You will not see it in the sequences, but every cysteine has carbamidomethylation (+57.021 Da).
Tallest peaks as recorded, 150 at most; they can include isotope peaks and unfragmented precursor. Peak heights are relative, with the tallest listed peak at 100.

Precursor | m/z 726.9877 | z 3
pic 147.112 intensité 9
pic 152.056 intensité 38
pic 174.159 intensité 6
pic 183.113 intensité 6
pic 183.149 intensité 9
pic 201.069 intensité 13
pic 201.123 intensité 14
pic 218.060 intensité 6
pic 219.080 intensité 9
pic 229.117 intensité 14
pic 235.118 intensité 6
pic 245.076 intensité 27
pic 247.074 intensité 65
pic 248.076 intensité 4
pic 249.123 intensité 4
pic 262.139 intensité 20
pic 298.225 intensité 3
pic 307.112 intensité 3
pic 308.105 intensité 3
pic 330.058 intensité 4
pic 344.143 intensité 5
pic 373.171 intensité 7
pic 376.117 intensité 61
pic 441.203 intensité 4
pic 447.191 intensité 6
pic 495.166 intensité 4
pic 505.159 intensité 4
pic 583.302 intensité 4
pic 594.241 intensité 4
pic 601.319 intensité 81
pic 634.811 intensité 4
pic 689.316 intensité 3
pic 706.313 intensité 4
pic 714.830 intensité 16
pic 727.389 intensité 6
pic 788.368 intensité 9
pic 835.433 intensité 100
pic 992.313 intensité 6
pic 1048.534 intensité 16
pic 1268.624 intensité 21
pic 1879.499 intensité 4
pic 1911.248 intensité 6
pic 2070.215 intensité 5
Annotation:
m/z 147.112: y1 +K
m/z 262.139: y2 +D
m/z 601.319: y5 +PLE
m/z 835.433: y7 +PH
m/z 1048.534: y9 +NV
m/z 1268.624: y11 +GY
m/z 634.811: y11++
m/z 714.830: y12++ +C
m/z 788.368: y13++ +F
m/z 247.074: b2 +MD
m/z 376.117: b3 +E
m/z 373.171: y3-H2O
m/z 583.302: y5-H2O
m/z 706.313: y12-NH3++
m/z 219.080: a2
m/z 201.123: internal EV-CO
m/z 218.060: internal CG
m/z 229.117: internal EV
m/z 235.118: internal PH
m/z 245.076: internal DE
m/z 308.105: internal FC
m/z 344.143: internal DEV
m/z 495.166: internal CGYN
m/z 248.076: b2 iso1
Candidates:
* MDEVEFCGYNVPHPLEDK, probability 99%
Elemental formula: C95H139N23O32S2 | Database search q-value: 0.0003 | Protein: Probable DNA-directed RNA polymerases I and III subunit RPAC2 (rpac-19, P34476) | Position in protein: 83-100 | Residues the ladder does not order: M1-D2, V4-E5, G8-Y9, N10-V11, P12-H13, P14-E16

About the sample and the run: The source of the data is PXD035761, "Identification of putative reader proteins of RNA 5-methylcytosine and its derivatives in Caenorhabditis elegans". Organism(s): Caenorhabditis elegans. Experimental condition: material: whole worm lysate, RNA bait pulldown; time: gravid adult; medium: NGM plates with E. coli HB101. Protease used: trypsin. Tandem mass spectra were obtained on Q Exactive. These are deconvoluted peaks, so an ion of higher charge, the precursor included, can appear at its 1+ m/z.